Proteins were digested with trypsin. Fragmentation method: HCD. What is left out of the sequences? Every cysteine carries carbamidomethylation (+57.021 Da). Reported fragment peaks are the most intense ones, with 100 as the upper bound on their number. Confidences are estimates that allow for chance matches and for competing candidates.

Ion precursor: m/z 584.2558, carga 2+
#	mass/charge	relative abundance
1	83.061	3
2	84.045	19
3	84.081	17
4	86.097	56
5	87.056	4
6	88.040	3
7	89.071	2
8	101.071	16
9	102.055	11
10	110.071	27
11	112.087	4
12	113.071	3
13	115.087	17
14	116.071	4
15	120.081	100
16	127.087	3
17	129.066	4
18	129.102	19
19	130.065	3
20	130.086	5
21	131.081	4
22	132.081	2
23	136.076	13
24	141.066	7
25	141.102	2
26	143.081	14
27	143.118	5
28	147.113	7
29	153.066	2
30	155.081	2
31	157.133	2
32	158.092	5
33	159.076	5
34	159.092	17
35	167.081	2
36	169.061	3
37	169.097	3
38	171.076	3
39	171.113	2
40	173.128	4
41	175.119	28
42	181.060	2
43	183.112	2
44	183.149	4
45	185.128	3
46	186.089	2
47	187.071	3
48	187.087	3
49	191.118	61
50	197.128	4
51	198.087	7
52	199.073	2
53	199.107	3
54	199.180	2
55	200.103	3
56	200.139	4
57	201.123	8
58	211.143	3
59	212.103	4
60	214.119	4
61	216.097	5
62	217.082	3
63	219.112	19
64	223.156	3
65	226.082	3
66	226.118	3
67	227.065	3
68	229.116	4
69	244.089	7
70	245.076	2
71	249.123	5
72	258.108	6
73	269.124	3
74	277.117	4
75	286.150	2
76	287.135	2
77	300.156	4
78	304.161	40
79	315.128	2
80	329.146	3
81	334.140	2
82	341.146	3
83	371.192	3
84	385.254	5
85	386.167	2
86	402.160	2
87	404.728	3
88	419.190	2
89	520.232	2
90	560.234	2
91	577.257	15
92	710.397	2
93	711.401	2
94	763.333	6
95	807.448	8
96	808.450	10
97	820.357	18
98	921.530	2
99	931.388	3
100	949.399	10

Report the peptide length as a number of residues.
10 residues long.

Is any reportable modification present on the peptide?
Modifications to report: none.

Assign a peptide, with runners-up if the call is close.
1. AFEGWGTDER | 99%

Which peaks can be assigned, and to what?
175.119 (y(1) +R) | 304.161 (y(2) +E) | 419.190 (y(3) +D) | 520.232 (y(4) +T) | 577.257 (y(5) +G) | 763.333 (y(6) +W) | 820.357 (y(7) +G) | 949.399 (y(8) +E) | 219.112 (b(2) +AF) | 158.092 (y(1)-17) | 286.150 (y(2)-18) | 287.135 (y(2)-17) | 402.160 (y(3)-17) | 560.234 (y(5)-17) | 931.388 (y(8)-18) | 191.118 (a(2)) | 131.081 (GT-28 internal) | 141.066 (GT-18 internal) | 159.076 (GT internal) | 169.061 (EG-18 internal) | 187.071 (EG internal) | 199.073 (TD-18 internal) | 217.082 (TD internal) | 227.065 (DE-18 internal) | 245.076 (DE internal) | 249.123 (FE-28 internal) | 277.117 (FE internal) | 334.140 (FEG internal) | 84.045 (Imm-E-18) | 88.040 (Imm-D) | 102.055 (Imm-E) | 112.087 (Imm-R-17) | 120.081 (Imm-F) | 159.092 (Imm-W)

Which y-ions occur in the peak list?
y1, y2, y3, y4, y5, y6, y7 and y8.

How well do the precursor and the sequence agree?
By calculation the m/z is 584.2569, which means an error of -1.9 ppm.

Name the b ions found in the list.
b2.

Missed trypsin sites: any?
There are none.